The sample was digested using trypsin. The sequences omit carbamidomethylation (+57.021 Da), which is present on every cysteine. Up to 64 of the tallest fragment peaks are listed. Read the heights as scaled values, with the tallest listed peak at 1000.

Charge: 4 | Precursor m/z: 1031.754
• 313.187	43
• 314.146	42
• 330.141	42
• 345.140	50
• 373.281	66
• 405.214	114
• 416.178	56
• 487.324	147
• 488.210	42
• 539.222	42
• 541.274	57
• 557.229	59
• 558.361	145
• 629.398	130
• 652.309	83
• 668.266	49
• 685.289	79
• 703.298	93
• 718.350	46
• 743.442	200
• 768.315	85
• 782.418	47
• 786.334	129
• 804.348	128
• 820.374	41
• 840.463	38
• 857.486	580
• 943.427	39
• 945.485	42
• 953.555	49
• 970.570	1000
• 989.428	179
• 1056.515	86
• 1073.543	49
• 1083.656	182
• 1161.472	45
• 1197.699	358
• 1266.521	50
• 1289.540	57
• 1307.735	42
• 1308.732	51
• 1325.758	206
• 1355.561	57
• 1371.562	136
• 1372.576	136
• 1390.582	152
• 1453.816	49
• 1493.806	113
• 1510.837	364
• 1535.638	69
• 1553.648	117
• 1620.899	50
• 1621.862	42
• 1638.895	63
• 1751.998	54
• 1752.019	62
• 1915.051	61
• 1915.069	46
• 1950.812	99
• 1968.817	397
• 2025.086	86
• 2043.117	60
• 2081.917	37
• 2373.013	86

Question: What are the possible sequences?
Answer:
1. NGTSGASGATGQN(+0.98)GQTYSEQAIQYLQGQQNILNNAANLLK [good, 95%]

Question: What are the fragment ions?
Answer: int(QAI) 313.187, int(QGQ) 314.146, int(SEQ) 345.140, y3 373.281, int(IQY) 405.214, int(SEQA) 416.178, y4 487.324, b6 488.210, b7-H2O 557.229, y5 558.361, y6 629.398, b9-H2O 685.289, b9 703.298, y7 743.442, b10-H2O 786.334, b10 804.348, y8-NH3 840.463, y8 857.486, y9 970.570, b12 989.428, y10 1083.656, b14 1161.472, y11 1197.699, b15 1289.540, y12-NH3 1308.732, y12 1325.758, b16-H2O 1372.576, b16 1390.582, y13 1453.816, y14-NH3 1493.806, y14 1510.837, b17-H2O 1535.638, b17 1553.648, y15-NH3 1621.862, y15 1638.895, y17 1915.051, b21-H2O 1950.812, b21 1968.817, y18 2043.117, b22 2081.917, b24 2373.013

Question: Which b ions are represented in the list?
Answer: b6, b9, b10, b12, b14, b15, b16, b17, b21, b22 and b24.

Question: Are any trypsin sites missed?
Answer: The peptide contains none.

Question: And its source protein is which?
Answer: Outer membrane porin and adhesin HopC putative signal peptide (NCTC13094_01042, A0A377RUY5, Helicobacter pylori), residues 192 to 231.

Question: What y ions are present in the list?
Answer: y3, y4, y5, y6, y7, y8, y9, y10, y11, y12, y13, y14, y15, y17 and y18.